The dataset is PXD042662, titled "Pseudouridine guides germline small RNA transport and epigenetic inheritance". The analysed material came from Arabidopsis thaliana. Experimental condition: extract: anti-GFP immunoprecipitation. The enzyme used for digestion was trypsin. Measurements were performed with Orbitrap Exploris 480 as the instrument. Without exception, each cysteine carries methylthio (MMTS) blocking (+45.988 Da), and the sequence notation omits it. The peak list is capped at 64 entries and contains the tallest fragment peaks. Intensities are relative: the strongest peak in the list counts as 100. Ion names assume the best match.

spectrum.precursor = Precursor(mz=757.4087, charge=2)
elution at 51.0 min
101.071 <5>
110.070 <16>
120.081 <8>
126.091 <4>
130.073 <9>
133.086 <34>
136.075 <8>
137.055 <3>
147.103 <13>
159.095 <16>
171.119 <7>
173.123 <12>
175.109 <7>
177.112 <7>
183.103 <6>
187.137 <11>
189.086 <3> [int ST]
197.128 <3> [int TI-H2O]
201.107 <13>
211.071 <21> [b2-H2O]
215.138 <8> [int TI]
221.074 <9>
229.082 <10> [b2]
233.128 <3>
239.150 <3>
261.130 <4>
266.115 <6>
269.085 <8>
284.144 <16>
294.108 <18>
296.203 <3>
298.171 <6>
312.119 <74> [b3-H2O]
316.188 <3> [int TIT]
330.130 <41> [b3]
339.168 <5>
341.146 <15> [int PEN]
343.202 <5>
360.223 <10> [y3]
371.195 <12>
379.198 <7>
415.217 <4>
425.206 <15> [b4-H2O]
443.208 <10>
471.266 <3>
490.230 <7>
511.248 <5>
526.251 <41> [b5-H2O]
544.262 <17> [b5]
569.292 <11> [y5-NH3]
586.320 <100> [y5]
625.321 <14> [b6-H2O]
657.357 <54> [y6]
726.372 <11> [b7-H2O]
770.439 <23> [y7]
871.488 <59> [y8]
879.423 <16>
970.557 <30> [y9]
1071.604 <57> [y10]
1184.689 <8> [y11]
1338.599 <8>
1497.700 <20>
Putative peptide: (+26)-DSTITVTLAPENVK
Match probability: 90%
Calculated monoisotopic mass: 1512.8035 Da
Precursor error: -0.5 ppm
Explained intensity: 64%
Backbone bonds with an ion: 9 of 13
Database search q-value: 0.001